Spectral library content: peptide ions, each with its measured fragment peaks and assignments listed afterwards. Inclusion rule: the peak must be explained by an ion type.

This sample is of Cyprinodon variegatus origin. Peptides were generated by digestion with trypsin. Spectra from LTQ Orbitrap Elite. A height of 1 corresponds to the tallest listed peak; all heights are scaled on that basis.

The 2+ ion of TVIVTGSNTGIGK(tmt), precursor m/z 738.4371
```text
159.076	0.03 (TG internal)
173.128	0.71 (a2)
185.165	0.15 (VI-CO internal)
201.123	1.00 (b2)
213.160	0.09 (VI internal)
216.098	0.03 (NT internal)
230.170	0.31 (tag ion)
258.145	0.03 (VTG internal)
296.197	0.06 (b3-H2O)
314.207	0.31 (b3)
360.152	0.04 (TGSN internal)
376.276	0.18 (y1)
433.297	0.52 (y2)
546.381	0.11 (y3)
603.402	0.27 (y4)
686.437	0.03 (y5-H2O)
704.450	0.17 (y5)
818.488	0.04 (y6)
905.520	0.06 (y7)
962.546	0.17 (y8)
1045.583	0.03 (y9-H2O)
1046.567	0.03 (y9-NH3)
1063.592	0.16 (y9)
1162.660	0.03 (y10)
```
Confidence: very strong, 99%